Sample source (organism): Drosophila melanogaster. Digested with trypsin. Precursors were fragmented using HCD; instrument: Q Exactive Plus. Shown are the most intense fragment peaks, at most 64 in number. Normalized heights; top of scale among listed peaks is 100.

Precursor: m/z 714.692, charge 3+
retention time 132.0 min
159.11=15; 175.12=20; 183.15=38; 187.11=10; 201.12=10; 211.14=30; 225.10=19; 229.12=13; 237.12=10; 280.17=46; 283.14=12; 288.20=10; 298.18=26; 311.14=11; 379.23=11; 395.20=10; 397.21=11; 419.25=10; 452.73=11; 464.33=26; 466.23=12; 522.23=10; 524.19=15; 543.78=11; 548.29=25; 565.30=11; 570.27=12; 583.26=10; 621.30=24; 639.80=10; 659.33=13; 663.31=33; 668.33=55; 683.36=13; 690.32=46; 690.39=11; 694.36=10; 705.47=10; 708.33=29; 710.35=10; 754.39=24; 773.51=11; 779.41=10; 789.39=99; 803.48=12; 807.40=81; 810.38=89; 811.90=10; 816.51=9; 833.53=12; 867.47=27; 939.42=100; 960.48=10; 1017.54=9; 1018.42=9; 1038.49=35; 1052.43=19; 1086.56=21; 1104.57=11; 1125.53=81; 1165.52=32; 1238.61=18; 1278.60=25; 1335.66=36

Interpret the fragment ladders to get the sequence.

At charge 3+, a precursor m/z of 714.692 gives a neutral mass of 2141.054 Da.

The y series goes from the C-terminus, and its starting value is water plus a proton (19.018):
y1 175.12: +156.10 = R
y2 288.20: +113.08 = L/I
y3 419.25: +131.05 = M
y4 548.29: +129.04 = E
y5 663.31: +115.02 = D
y6 810.38: +147.07 = F
y7 939.42: +129.04 = E
y8 1038.49: +99.07 = V
y9 1125.53: +87.04 = S
y10 1238.61: +113.08 = L/I
y11 1335.66: +97.05 = P
MH+ exceeds the last y ion by 806.40, corresponding to a gap (residues unknown)

For the b series, read from the N-terminus and start from a proton (1.007):
b2 225.10: +224.09 = perhaps H + S (order unknown)
b(n) 522.23: +297.13 = a gap (residues unknown)
b(n) 621.30: +99.07 = V
b(n) 708.33: +87.03 = S
b(n) 807.40: +99.07 = V
b(n) 1017.54: +210.14 = perhaps L/I + P (order unknown)
b(n) 1104.57: +87.03 = S

Partial sequence: [224.09][297.13]VSVPLSVEFDEMLR. Leu and Ile weigh the same, so both are written L.

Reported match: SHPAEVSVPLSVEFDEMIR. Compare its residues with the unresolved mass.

224.09 Da is SH, whose residues add up to 224.091.
297.13 Da is PAE, whose residues add up to 297.132.
Calculated mass 2141.046 Da; observed 2141.054 Da.

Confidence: 99%
Identified fragments: 159.11 is int VS-28, 175.12 is y(1), 183.15 is int PL-28, 187.11 is int VS, 201.12 is int LS, 211.14 is int PL, 225.10 is b(2), 229.12 is int EV, 280.17 is int PLS-18, 288.20 is y(2), 298.18 is int PLS, 395.20 is b(8)-18^2, 397.21 is int PAEV, 419.25 is y(3), 452.73 is b(9)^2, 522.23 is b(5), 543.78 is b(11)-18^2, 548.29 is y(4), 621.30 is b(6), 659.33 is y(11)-18^2, 663.31 is y(5), 668.33 is y(11)^2, 690.32 is b(7)-18, 708.33 is b(7), 779.41 is a(8), 789.39 is b(8)-18, 807.40 is b(8), 810.38 is y(6), 939.42 is y(7), 1017.54 is b(10), 1038.49 is y(8), 1086.56 is b(11)-18, 1104.57 is b(11), 1125.53 is y(9), 1238.61 is y(10), 1335.66 is y(11)